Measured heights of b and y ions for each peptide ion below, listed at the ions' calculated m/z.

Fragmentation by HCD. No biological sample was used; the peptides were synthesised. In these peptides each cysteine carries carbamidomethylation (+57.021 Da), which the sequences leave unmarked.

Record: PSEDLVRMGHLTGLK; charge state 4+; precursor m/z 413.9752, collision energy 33
147.113	869	y1
185.092	170	b2
260.197	280	y2
266.179	20	y5^2
314.135	50	b3
317.218	450	y3
334.708	60	y6^2
374.850	100	b10^3
399.211	70	b7^2
408.913	50	y11^3
418.266	859	y4
428.739	20	y8^2
429.162	200	b4
447.255	80	y12^3
465.235	120	b13^3
490.270	70	y13^3
493.242	160	b9^2
506.790	90	y9^2
519.280	60	y14^3
531.350	300	y5
542.246	20	b5
556.324	230	y10^2
561.772	509	b10^2
612.866	370	y11^2
641.314	30	b6
668.409	40	y6
670.379	999	y12^2
697.348	80	b13^2
725.430	50	y7
734.901	150	y13^2
797.415	40	b7
856.471	30	y8
985.477	230	b9
1012.572	20	y9
1122.536	40	b10

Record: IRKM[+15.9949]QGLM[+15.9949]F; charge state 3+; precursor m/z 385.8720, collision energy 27
166.086	509	y1
270.192	110	b2
273.165	20	b4^2
313.122	20	y2
337.194	30	b5^2
365.705	90	b6^2
398.287	40	b3
422.247	999	b7^2
495.765	100	b8^2
545.323	20	b4
673.381	30	b5
730.403	100	b6
843.487	20	b7

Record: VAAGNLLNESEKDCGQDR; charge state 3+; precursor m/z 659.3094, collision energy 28
171.113	290	b2
175.119	50	y1
242.150	50	b3
299.171	10	b4
439.693	10	y7^2
475.226	30	y4
526.298	10	b6
547.730	40	y9^2
612.251	30	y10^2
635.257	110	y5
669.273	230	y11^2
725.815	390	y12^2
750.284	100	y6
782.357	180	y13^2
839.378	130	y14^2
867.889	410	y15^2
878.378	50	y7
903.408	999	y16^2
938.926	410	y17^2
1007.421	20	y8
1094.453	60	y9
1223.496	30	y10
1337.539	70	y11
1450.623	30	y12

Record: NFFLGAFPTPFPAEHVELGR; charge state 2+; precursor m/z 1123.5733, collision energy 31
175.119	40	y1
232.140	80	y2
262.119	250	b2
345.224	70	y3
409.187	579	b3
474.267	100	y4
522.271	60	b4
573.336	100	y5
579.293	80	b5
626.328	160	y11^2
650.330	250	b6
676.852	30	y12^2
710.394	170	y6
725.378	120	y13^2
797.398	110	b7
798.912	160	y14^2
839.437	40	y7
862.941	50	y16^2
919.483	40	y17^2
993.018	40	y18^2
1007.527	300	y9
1092.551	40	b10
1154.595	30	y10
1251.648	370	y11
1352.696	90	y12
1449.749	999	y13
1596.817	110	y14
1667.854	20	y15
1724.875	40	y16

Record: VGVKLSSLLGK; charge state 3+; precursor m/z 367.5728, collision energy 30
147.113	290	y1
157.097	210	b2
159.113	10	y3^2
204.134	999	y2
317.218	619	y3
423.276	539	y8^2
430.302	140	y4
472.811	40	y9^2
497.345	60	b5
501.321	390	y10^2
517.334	160	y5
584.377	30	b6
604.366	739	y6
671.409	120	b7
717.451	929	y7
784.493	40	b8
845.545	330	y8

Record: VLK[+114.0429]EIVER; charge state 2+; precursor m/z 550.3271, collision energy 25
175.119	120	y1
213.160	260	b2
304.162	150	y2
403.230	240	y3
444.251	999	y6^2
455.298	420	b3
500.793	669	y7^2
516.314	200	y4
584.340	110	b4
645.357	749	y5
697.424	120	b5
796.493	80	b6
887.495	809	y6
925.535	80	b7
1000.579	60	y7

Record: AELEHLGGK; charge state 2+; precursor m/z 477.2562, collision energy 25
147.113	70	y1
201.087	719	b2
204.134	120	y2
261.156	170	y3
314.171	110	b3
374.240	140	y4
377.216	659	y7^2
441.738	250	y8^2
443.214	40	b4
511.299	260	y5
580.273	70	b5
640.341	460	y6
693.357	100	b6
750.378	60	b7
753.425	999	y7
807.400	50	b8
882.468	60	y8